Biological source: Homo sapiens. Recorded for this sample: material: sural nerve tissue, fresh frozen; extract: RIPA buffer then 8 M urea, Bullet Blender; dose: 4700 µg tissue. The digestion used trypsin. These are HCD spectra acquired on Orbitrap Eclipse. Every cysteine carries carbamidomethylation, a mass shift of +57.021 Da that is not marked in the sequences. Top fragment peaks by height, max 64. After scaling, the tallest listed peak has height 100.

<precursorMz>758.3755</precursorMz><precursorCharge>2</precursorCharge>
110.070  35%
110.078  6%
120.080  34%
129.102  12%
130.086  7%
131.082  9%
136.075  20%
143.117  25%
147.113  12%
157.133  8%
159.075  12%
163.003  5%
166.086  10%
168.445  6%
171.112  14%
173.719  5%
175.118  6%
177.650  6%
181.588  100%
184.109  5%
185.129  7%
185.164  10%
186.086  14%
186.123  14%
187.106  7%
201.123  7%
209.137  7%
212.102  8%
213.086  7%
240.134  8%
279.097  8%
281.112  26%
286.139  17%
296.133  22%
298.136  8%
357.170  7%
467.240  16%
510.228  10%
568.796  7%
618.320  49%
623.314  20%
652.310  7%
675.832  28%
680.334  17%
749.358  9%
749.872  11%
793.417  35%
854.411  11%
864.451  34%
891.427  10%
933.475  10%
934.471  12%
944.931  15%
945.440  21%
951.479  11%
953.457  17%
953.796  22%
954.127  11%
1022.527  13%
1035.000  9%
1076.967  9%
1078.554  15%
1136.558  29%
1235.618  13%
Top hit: GTHVDLGLASANVDF, near certain
Modified residues: none; Elemental formula: C66H102N18O23; Calculated monoisotopic mass: 1514.7365 Da; Organism: Homo sapiens; Neutral mass: 1514.736 Da; Termini: one end was not made by the enzyme
Peak assignments:
110.070  35% (imm. H)
110.078  6% (?)
120.080  34% (imm. F)
129.102  12% (?)
130.086  7% (?)
131.082  9% (a2)
136.075  20% (?)
143.117  25% (internal LG-CO)
147.113  12% (?)
157.133  8% (internal LA-CO)
159.075  12% (b2)
163.003  5% (?)
166.086  10% (y1)
168.445  6% (?)
171.112  14% (internal LG)
173.719  5% (?)
175.118  6% (?)
177.650  6% (?)
181.588  100% (?)
184.109  5% (?)
185.129  7% (internal LA)
185.164  10% (?)
186.086  14% (internal AN)
186.123  14% (?)
187.106  7% (?)
201.123  7% (?)
209.137  7% (?)
212.102  8% (?)
213.086  7% (?)
240.134  8% (?)
279.097  8% (?)
281.112  26% (y2)
286.139  17% (internal DLG)
296.133  22% (b3)
298.136  8% (?)
357.170  7% (?)
467.240  16% (b10-H2O 2+)
510.228  10% (b5)
568.796  7% (?)
618.320  49% (b13 2+)
623.314  20% (b6)
652.310  7% (?)
675.832  28% (b14 2+)
680.334  17% (b7)
749.358  9% (prec-H2O 2+)
749.872  11% (?)
793.417  35% (b8)
854.411  11% (?)
864.451  34% (b9)
891.427  10% (?)
933.475  10% (b10-H2O)
934.471  12% (?)
944.931  15% (?)
945.440  21% (?)
951.479  11% (b10)
953.457  17% (?)
953.796  22% (?)
954.127  11% (?)
1022.527  13% (b11)
1035.000  9% (?)
1076.967  9% (?)
1078.554  15% (?)
1136.558  29% (b12)
1235.618  13% (b13)